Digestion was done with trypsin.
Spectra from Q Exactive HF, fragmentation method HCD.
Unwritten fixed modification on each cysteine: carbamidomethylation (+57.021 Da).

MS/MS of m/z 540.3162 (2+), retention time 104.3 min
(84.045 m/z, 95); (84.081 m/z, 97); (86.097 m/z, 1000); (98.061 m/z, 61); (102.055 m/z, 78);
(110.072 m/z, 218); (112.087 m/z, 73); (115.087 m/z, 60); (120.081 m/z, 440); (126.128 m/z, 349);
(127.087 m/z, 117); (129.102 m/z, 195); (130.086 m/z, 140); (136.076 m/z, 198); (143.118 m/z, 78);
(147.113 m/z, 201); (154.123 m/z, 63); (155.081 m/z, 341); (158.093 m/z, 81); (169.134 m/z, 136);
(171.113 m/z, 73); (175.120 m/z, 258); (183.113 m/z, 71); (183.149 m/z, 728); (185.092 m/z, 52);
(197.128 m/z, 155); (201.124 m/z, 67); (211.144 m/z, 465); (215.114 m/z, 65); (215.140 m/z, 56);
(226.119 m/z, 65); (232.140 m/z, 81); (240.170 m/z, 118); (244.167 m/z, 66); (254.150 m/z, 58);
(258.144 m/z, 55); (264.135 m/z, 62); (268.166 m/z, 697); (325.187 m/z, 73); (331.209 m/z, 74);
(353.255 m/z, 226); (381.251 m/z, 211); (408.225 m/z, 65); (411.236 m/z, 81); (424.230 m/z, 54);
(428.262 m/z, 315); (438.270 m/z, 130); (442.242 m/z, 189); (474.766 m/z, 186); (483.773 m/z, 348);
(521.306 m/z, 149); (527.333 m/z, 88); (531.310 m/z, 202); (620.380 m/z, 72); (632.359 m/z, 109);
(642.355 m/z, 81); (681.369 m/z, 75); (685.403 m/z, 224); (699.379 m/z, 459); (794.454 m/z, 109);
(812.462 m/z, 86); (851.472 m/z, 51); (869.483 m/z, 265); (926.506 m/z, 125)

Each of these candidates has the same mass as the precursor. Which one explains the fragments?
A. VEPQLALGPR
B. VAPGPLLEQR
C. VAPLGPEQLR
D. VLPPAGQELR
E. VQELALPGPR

Select C (VAPLGPEQLR). For the b and y ions, the match counts are 1 for A, 5 for B, 8 for C, 1 for D and 1 for E.

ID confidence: 99%
Assigned peaks: 84.045 (immonium E-H2O); 86.097 (immonium L/I); 102.055 (immonium E); 112.087 (immonium R-NH3); 143.118 (a2); 158.093 (y1-NH3); 171.113 (b2); 175.120 (y1); 240.170 (a3); 268.166 (b3); 353.255 (a4); 381.251 (b4); 438.270 (b5); 531.310 (p-H2O^2); 642.355 (y5); 681.369 (y6-H2O); 699.379 (y6); 794.454 (y7-H2O); 812.462 (y7)